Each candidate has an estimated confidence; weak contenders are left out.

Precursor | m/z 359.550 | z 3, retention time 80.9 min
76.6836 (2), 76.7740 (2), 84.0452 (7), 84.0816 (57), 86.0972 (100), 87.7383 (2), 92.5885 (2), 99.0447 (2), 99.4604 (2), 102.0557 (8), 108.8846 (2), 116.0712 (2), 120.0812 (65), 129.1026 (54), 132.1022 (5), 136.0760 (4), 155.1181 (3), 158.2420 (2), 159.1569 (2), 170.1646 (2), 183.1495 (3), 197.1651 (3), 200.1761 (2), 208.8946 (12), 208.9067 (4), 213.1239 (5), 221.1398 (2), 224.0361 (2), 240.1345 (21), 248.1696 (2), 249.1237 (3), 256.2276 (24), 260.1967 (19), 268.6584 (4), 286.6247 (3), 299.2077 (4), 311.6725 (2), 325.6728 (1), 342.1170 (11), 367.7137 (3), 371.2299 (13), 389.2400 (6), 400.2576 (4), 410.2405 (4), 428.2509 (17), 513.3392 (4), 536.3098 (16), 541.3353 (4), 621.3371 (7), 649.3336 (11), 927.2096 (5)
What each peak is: y1+ +L at 132.10, y2+ +K at 260.20, y3+ +E at 389.24, y4+ +F at 536.31, y4++ at 268.66, b3+ +KVA at 299.21, b4+ +E at 428.25, b5+ +L at 541.34, y3-H2O+ at 371.23, b4-H2O+ at 410.24, a2+ at 200.18, a4+ at 400.26, a5+ at 513.34, immonium E-H2O at 84.05, immonium K-NH3 at 84.08, immonium L/I at 86.10, immonium E at 102.06, immonium F at 120.08
What it could be:
#1 KVAELFEKL (prob. 0.99)
PTMs: none
Molecular formula: C51H85N11O14
Calculated mass: 1075.6277 Da
Bond coverage: 6 of 8
Organism: Homo sapiens
Measured neutral mass: 1075.628 Da

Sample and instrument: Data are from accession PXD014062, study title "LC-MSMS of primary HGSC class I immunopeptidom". The sample derives from Homo sapiens. Conditions of this sample: material: ovarian tumor tissue; clinical group: high-grade serous ovarian carcinoma; extract: MHC class I immunoprecipitated peptides (W6/32). Prep note: protease digestion skipped. Data were collected on Q Exactive HF.